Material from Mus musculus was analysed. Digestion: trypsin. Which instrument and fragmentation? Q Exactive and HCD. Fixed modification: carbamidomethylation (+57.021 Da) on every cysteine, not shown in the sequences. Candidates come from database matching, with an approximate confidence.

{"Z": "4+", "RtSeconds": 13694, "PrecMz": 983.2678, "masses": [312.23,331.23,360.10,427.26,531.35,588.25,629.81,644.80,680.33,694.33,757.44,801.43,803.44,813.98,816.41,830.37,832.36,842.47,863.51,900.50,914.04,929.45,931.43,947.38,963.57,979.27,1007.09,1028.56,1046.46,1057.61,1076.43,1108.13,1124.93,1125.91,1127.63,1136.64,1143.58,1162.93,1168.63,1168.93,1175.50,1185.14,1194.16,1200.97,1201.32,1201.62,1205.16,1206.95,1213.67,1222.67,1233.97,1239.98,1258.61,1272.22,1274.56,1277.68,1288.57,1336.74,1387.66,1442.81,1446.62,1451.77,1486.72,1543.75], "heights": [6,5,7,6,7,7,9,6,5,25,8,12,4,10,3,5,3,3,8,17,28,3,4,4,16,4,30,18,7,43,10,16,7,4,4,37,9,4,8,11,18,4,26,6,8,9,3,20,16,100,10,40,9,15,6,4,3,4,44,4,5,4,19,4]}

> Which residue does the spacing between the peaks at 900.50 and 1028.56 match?
Subtraction gives 128.06, which matches the residue mass of glutamine (Q) (128.06).

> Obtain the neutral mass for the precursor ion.
First m/z − 1.00728, then × 4: 3929.042 Da.

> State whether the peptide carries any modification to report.
No, none to report.

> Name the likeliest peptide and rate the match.
VLVDMSRVQDDEVGDGTTSVTVLAAELLREAESLIAK
Confidence in the match: 0.99
Lower-ranked matches: none

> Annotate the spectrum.
y3 at 331.23; y5 at 531.35; y13 at 1442.81; y14^2+ at 757.44; y15^2+ at 813.98; y16^2+ at 863.51; y17^2+ at 914.04; y18^2+ at 963.57; y19^2+ at 1007.09; y20^2+ at 1057.61; y21^2+ at 1108.13; y22^2+ at 1136.64; y23^2+ at 1194.16; y24^2+ at 1222.67; y25^2+ at 1272.22; y26^2+ at 1336.74; y28^2+ at 1451.77; y32^3+ at 1124.93; y34^3+ at 1206.95; y35^3+ at 1239.98; y36^3+ at 1277.68; b3 at 312.23; b4 at 427.26; b7 at 801.43; b8 at 900.50; b9 at 1028.56; b10 at 1143.58; b11 at 1258.61; b11^2+ at 629.81; b12 at 1387.66; b12^2+ at 694.33; b13 at 1486.72; b14 at 1543.75; b33^3+ at 1162.93; y8-H2O at 842.47; y22-H2O^2+ at 1127.63; y23-H2O^2+ at 1185.14; y24-H2O^2+ at 1213.67; int DDE at 360.10

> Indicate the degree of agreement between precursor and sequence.
The calculated m/z equals 983.2649; accordingly, the error equals +3.0 ppm.

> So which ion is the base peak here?
That peak, m/z 1222.67, is y24^2+: the last 24 residues (GDGTTSVTVLAAELLREAESLIAK), charge 2+.

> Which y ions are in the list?
y3, y5, y13, y14, y15, y16, y17, y18, y19, y20, y21, y22, y23, y24, y25, y26, y28, y32, y34, y35 and y36.